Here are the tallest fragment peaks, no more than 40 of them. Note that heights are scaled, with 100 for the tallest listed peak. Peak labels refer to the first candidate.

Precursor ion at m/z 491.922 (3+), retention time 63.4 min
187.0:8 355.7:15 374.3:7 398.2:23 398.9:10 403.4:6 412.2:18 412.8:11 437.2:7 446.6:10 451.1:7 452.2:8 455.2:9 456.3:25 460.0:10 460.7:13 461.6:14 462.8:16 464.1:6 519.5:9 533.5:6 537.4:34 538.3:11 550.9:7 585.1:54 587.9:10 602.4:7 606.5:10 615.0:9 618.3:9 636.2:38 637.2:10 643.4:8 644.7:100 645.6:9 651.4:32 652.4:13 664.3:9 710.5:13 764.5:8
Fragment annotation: 374.3 (y(3) +QVK) | 537.4 (y(4) +Y) | 651.4 (y(5) +N) | 764.5 (y(6) +L) | 462.8 (y(7)(2+) +C(cam)) | 519.5 (y(8)(2+) +I) | 587.9 (y(9)(2+) +H) | 644.7 (y(10)(2+) +L) | 187.0 (b(2) +GE) | 437.2 (b(4) +LH) | 710.5 (b(6) +IC(cam)) | 355.7 (b(6)(2+)) | 412.2 (b(7)(2+) +L) | 550.9 (b(9)(2+) +NY) | 615.0 (b(10)(2+) +Q) | 664.3 (b(11)(2+) +V) | 403.4 (b(7)-18(2+)) | 538.3 (y(4) iso1) | 652.4 (y(5) iso1)
Best hit: GELHIC(cam)LNYQVK
Estimated probability: 99%
Mods: carbamidomethylation on C6

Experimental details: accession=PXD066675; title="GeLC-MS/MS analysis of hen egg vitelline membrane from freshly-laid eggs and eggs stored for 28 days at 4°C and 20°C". Sample organism: Gallus gallus. Sample conditions: strain: Lohmann Tradition laying hens; material: egg vitelline membrane; time: 28 days storage; treatment: storage at 4 °C. Proteins were cut into peptides with trypsin. The instrument was LTQ Orbitrap Velos. Low-resolution MS/MS; allow 0.5 m/z on fragment masses.